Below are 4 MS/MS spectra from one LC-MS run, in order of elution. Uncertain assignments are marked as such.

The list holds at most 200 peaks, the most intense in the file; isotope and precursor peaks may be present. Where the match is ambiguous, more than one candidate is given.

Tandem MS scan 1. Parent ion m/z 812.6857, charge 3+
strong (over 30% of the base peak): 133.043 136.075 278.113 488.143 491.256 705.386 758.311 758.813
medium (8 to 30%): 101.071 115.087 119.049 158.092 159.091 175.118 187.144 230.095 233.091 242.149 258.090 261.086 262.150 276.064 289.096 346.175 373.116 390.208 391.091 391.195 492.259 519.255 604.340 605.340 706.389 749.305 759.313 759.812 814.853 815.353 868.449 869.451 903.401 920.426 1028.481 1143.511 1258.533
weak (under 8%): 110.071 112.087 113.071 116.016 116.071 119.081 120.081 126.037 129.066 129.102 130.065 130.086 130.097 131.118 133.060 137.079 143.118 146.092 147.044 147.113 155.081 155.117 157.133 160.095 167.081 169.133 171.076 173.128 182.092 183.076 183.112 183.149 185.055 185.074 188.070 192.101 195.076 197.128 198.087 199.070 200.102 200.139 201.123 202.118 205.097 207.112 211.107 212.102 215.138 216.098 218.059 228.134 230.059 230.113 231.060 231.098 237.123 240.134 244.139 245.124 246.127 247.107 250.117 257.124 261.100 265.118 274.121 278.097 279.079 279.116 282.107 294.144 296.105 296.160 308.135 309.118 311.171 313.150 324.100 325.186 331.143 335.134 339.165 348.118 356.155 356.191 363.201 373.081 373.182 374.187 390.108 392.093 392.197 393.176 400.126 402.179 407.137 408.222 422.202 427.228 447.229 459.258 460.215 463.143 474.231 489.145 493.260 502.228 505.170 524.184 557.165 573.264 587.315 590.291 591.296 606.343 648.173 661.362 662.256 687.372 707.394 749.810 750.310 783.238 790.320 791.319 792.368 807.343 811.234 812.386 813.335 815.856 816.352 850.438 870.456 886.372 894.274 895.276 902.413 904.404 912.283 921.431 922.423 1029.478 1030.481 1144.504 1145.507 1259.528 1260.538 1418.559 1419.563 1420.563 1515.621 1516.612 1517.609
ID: YNLQAGC[Carbamidomethyl]LPC[Carbamidomethyl]DDC[Carbamidomethyl]YTLTQSR picked at isotope +1
Est. probability: 99%
Runners-up: -
Peaks accounted for: 101.071: immonium Q, 112.087: immonium R-NH3, 129.066: int(AG), 133.043: immonium C(cam), 136.075: immonium Y, 137.079: immonium Y isotope, 158.092: y1-NH3+, 175.118: y1+, 187.144: int(TL-CO), 197.128: int(TL-H2O), 198.087: int(QS-H2O), 200.102: int(QA), 200.139: int(NL-CO), 202.118: int(TQ-CO), 212.102: int(TQ-H2O), 215.138: int(TL), 216.098: int(QS), 218.059: int(GC[Carbamidomethyl]), 228.134: int(NL), 230.095: int(PC[Carbamidomethyl]-CO), 230.113: int(TQ), 231.060: int(DD), 231.098: int(PC[Carbamidomethyl]-CO) isotope, 237.123: y4-H2O++, 242.149: int(LQ), 244.139: y2-H2O+, 245.124: y2-NH3+, 246.127: int(C[Carbamidomethyl]L-CO), 247.107: int(YT-H2O), 250.117: a2+, 257.124: int(QAG), 258.090: int(PC[Carbamidomethyl]), 261.086: b2-NH3+, 262.150: y2+, 265.118: int(YT), 274.121: int(C[Carbamidomethyl]L), 276.064: int(C[Carbamidomethyl]D), 278.113: b2+, 279.116: b2+ isotope, 289.096: int(AGC[Carbamidomethyl]), 296.105: int(C[Carbamidomethyl]Y-CO), 324.100: int(C[Carbamidomethyl]Y), 331.143: int(GC[Carbamidomethyl]L), 356.191: int(NLQ), 363.201: a3+, 373.116: int(PC[Carbamidomethyl]D), 373.182: b3-H2O+, 374.187: b3-H2O+ isotope, 390.208: y3+, 391.091: int(C[Carbamidomethyl]DD), 391.195: b3+, 392.093: int(C[Carbamidomethyl]DD) isotope, 392.197: b3+ isotope, 402.179: int(AGC[Carbamidomethyl]L), 427.228: int(NLQA), 474.231: y4-NH3+, 488.143: int(PC[Carbamidomethyl]DD), 489.145: int(PC[Carbamidomethyl]DD) isotope, 491.256: y4+, 492.259: y4+ isotope, 493.260: y4+ 2nd isotope, 502.228: b4-NH3+, 519.255: b4+, 573.264: b5-NH3+, 587.315: y5-NH3+, 590.291: b5+, 591.296: b5+ isotope, 604.340: y5+, 605.340: y5+ isotope, 606.343: y5+ 2nd isotope, 648.173: int(PC[Carbamidomethyl]DDC[Carbamidomethyl]), 687.372: y6-H2O+, 705.386: y6+, 706.389: y6+ isotope, 707.394: y6+ 2nd isotope, 749.305: y12-H2O++, 749.810: y12-H2O++ isotope, 750.310: y12-H2O++ 2nd isotope, 758.311: y12++, 758.813: y12++ isotope, 759.313: y12++ 2nd isotope, 759.812: y12++ 3rd isotope, 790.320: b7-NH3+, 791.319: b7-NH3+ isotope, 807.343: b7+, 811.234: int(PC[Carbamidomethyl]DDC[Carbamidomethyl]Y), 814.853: y13++, 815.353: y13++ isotope, 815.856: y13++ 2nd isotope, 816.352: y13++ 3rd isotope, 850.438: y7-H2O+, 868.449: y7+, 869.451: y7+ isotope, 870.456: y7+ 2nd isotope, 902.413: b8-H2O+, 903.401: b8-NH3+, 904.404: b8-NH3+ isotope, 920.426: b8+, 921.431: b8+ isotope, 1028.481: y8+, 1029.478: y8+ isotope, 1030.481: y8+ 2nd isotope, 1143.511: y9+, 1258.533: y10+, 1259.528: y10+ isotope, 1260.538: y10+ 2nd isotope, 1418.559: y11+, 1419.563: y11+ isotope, 1420.563: y11+ 2nd isotope, 1515.621: y12+, 1516.612: y12+ isotope, 1517.609: y12+ 2nd isotope

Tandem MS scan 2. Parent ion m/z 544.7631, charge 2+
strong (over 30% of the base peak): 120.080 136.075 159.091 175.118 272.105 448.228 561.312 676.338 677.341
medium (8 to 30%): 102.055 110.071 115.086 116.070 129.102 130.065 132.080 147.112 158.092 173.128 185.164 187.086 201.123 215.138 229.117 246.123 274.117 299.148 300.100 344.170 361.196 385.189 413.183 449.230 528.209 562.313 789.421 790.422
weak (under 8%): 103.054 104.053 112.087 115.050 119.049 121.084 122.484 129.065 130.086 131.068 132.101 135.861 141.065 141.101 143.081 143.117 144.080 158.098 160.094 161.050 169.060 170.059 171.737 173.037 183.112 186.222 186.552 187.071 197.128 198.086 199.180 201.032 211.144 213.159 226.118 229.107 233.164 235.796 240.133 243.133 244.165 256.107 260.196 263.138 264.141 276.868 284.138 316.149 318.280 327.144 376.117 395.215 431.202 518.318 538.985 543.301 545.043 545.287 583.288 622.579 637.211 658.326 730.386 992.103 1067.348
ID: C[Pyro-carbamidomethyl]GVIDLSWR
Est. probability: 75%
Runners-up: -
Peaks accounted for: 112.087: immonium R-NH3, 158.092: y1-NH3+, 159.091: immonium W, 160.094: immonium W isotope, 173.037: a2+, 173.128: int(LS-CO), 175.118: y1+, 183.112: int(LS-H2O), 185.164: int(VI-CO), 201.032: b2+, 201.123: int(LS), 213.159: int(VI), 229.117: int(ID), 246.123: int(SW-CO), 256.107: int(SW-H2O), 272.105: a3+, 274.117: int(SW), 300.100: b3+, 316.149: int(DLS), 344.170: y2-NH3+, 361.196: y2+, 385.189: a4+, 395.215: y6++, 413.183: b4+, 431.202: y3-NH3+, 448.228: y3+, 449.230: y3+ isotope, 528.209: b5+, 543.301: y4-H2O+, 561.312: y4+, 562.313: y4+ isotope, 658.326: y5-H2O+, 676.338: y5+, 677.341: y5+ isotope, 789.421: y6+, 790.422: y6+ isotope

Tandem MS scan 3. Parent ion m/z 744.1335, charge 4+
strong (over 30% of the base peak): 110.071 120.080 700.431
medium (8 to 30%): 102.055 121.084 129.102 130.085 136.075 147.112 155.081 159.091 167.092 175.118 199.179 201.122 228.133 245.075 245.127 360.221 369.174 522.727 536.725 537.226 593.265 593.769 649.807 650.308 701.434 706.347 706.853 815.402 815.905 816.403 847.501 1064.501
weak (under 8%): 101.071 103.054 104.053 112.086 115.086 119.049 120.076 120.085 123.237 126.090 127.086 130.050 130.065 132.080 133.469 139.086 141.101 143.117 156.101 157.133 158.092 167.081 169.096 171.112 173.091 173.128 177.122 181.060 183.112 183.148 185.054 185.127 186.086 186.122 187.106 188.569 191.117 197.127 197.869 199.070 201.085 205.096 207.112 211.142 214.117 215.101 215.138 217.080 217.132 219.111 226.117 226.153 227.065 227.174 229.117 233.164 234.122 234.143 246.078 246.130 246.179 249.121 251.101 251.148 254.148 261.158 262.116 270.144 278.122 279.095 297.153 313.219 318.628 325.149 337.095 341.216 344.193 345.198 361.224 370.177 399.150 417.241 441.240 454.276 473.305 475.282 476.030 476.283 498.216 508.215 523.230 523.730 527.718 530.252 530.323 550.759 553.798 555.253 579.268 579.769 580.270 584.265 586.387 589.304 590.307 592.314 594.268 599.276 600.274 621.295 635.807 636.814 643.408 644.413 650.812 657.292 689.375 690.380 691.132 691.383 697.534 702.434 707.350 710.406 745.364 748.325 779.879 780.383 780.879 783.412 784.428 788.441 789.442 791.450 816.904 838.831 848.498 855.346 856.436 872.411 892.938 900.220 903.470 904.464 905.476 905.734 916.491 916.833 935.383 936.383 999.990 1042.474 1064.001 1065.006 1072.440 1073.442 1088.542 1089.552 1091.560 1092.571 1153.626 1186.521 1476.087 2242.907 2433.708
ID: YGEH[Carbamidomethyl]LYDHLIIFAPGVDEFGGLINVK
Est. probability: 45%
Runners-up: [Carbamidomethyl]-YGEHLYDHLIIFAPGVDEFGGLINVK (25%)
Peaks accounted for for the first candidate: 102.055: immonium E, 110.071: immonium H, 120.080: immonium F, 121.084: immonium F isotope, 127.086: int(PG-CO), 129.102: y1-H2O+, 130.085: y1-NH3+, 136.075: immonium Y, 141.101: int(AP-CO), 143.117: int(GL-CO), 147.112: y1+, 155.081: int(PG), 169.096: int(AP), 171.112: int(GL), 186.122: int(NV-CO), 187.106: int(VD-CO), 191.117: int(FA-CO), 199.179: int(LI-CO), 205.096: int(FG), 214.117: int(NV), 215.101: int(VD), 217.080: int(DE-CO), 219.111: int(FA), 226.117: int(APG), 227.065: int(DE-H2O), 227.174: int(LI), 228.133: int(IN), 233.164: int(IF-CO), 245.075: int(DE), 246.078: int(DE) isotope, 246.179: y2+, 251.101: int(YD-CO), 251.148: int(HL), 254.148: int(PGV), 261.158: int(IF), 262.116: int(FGG), 279.095: int(YD), 341.216: int(LIN), 360.221: y3+, 361.224: y3+ isotope, 369.174: int(PGVD), 370.177: int(PGVD) isotope, 473.305: y4+, 498.216: int(PGVDE), 527.718: b8-H2O++, 536.725: b8++, 537.226: b8++ isotope, 584.265: b9-H2O++, 586.387: y5+, 593.265: b9++, 593.769: b9++ isotope, 594.268: b9++ 2nd isotope, 600.274: int(EH[Carbamidomethyl]LY), 643.408: y6+, 644.413: y6+ isotope, 649.807: b10++, 650.308: b10++ isotope, 650.812: b10++ 2nd isotope, 657.292: b5+, 700.431: y7+, 701.434: y7+ isotope, 702.434: y7+ 2nd isotope, 706.347: b11++, 706.853: b11++ isotope, 707.350: b11++ 2nd isotope, 779.879: b12++, 780.383: b12++ isotope, 780.879: b12++ 2nd isotope, 815.402: b13++, 815.905: b13++ isotope, 816.403: b13++ 2nd isotope, 816.904: b13++ 3rd isotope, 847.501: y8+, 848.498: y8+ isotope, 935.383: b7+, 936.383: b7+ isotope, 1064.001: b18++, 1064.501: b18++ isotope, 1065.006: b18++ 2nd isotope, 1072.440: b8+, 1073.442: b8+ isotope, 1091.560: y10+, 1092.571: y10+ isotope

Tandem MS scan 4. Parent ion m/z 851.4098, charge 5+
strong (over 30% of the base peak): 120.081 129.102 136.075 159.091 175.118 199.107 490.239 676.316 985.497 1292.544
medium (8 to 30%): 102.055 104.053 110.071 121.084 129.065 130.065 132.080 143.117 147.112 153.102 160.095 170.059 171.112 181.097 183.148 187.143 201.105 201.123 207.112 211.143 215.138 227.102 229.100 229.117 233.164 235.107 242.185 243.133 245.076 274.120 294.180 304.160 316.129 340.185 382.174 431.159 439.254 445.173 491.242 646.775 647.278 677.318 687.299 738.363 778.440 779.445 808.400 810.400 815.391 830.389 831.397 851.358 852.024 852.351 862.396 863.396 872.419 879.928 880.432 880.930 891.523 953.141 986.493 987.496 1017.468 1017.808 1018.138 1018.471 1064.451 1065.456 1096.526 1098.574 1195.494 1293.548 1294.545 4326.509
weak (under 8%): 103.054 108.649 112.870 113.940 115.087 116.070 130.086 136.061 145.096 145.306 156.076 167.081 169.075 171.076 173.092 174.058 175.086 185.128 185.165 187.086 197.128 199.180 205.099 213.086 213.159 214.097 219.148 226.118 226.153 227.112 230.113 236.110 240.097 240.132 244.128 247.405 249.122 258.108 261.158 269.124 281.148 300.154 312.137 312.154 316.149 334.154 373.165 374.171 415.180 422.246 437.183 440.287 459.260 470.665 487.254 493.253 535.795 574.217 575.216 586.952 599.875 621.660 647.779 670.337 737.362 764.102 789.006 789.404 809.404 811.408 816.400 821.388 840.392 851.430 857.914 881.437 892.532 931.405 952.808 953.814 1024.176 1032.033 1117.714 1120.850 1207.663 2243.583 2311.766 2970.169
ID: unassigned

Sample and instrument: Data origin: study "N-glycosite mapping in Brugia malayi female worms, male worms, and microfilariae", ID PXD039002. The material is from Brugia malayi. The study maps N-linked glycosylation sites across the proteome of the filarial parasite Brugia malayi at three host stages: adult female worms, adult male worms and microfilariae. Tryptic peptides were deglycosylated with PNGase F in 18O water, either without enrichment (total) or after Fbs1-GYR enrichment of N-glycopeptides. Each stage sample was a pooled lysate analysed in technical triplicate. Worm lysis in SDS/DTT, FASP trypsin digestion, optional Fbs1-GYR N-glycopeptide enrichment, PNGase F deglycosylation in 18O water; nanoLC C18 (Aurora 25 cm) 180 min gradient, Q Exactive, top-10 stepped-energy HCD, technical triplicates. Digestion enzyme: trypsin. MS/MS on Q Exactive, fragmentation by HCD.